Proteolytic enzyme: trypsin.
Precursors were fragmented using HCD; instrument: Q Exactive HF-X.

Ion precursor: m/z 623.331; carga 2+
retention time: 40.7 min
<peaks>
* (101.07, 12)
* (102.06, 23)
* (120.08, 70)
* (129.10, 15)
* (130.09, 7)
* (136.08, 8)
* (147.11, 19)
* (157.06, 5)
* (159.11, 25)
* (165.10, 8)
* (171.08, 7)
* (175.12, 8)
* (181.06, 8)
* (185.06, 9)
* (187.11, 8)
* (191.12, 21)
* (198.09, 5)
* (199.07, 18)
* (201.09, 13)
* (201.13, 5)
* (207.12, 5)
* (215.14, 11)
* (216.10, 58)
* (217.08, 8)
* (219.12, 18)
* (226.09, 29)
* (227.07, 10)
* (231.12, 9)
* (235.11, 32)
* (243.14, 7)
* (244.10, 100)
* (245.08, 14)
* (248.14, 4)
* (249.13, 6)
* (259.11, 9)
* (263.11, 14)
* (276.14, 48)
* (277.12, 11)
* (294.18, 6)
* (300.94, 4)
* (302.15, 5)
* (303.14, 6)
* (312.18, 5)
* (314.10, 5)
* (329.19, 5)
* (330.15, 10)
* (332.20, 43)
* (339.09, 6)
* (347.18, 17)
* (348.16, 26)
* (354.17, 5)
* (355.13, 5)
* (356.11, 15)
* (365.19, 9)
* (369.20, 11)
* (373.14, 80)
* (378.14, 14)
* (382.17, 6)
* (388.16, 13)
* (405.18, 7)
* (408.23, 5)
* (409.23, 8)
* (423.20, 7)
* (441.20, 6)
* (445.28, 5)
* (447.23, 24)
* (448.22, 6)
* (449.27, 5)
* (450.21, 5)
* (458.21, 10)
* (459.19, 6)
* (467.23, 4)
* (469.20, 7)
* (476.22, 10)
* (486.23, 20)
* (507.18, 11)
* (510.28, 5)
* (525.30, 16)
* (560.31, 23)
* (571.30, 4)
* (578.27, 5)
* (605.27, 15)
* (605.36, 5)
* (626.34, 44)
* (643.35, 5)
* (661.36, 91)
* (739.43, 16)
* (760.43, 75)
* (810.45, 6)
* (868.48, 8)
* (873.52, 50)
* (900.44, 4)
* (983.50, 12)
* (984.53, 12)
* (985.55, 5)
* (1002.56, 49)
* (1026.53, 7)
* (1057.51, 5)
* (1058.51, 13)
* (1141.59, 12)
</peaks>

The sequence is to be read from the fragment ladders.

With a charge of 2+, the precursor at m/z 623.331 amounts to 1244.647 Da as a neutral molecule.

In the y series, reading runs from the C-terminus and begins at water plus a proton (19.018):
y1 147.11: +128.09 = K
y3 332.20: +185.09 = a gap (could be A + N, or G + Q, in either order)
y4 447.23: +115.03 = D
y5 560.31: +113.08 = L/I
y6 661.36: +101.05 = T
y7 760.43: +99.07 = V
y8 873.52: +113.09 = L/I
y9 1002.56: +129.04 = E
What remains between the final y ion and the whole peptide (MH+)? 243.09 = a gap (could be D + Q, or E + N, or G + W, in either order)

b ladder, read from the N-terminal end, beginning with a proton (1.007):
b2 244.10: +243.09 = a gap (could be D + Q, or E + N, or G + W, in either order)
b3 373.14: +129.04 = E
b4 486.23: +113.09 = L/I

Putting the steps together: [243.09 Da]ELVTLD[185.09 Da]K. This is not a full sequence. L = Leu or Ile.

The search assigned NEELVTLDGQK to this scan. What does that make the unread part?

243.09 Da is NE, whose residues add up to 243.086.
185.09 Da is GQ, whose residues add up to 185.080.
Whole peptide: calculated 1244.625 Da, measured 1244.647.

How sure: 90%
Fragment assignments: 101.07 immonium Q, 102.06 immonium E, 129.10 y1-H2O, 130.09 y1-NH3, 147.11 y1, 201.13 internal VT, 215.14 internal TL, 216.10 a2, 226.09 b2-H2O, 227.07 b2-NH3, 243.14 internal EL, 244.10 b2, 332.20 y3, 355.13 b3-H2O, 356.11 b3-NH3, 373.14 b3, 447.23 y4, 469.20 b4-NH3, 486.23 b4, 560.31 y5, 643.35 y6-H2O, 661.36 y6, 760.43 y7, 873.52 y8, 1002.56 y9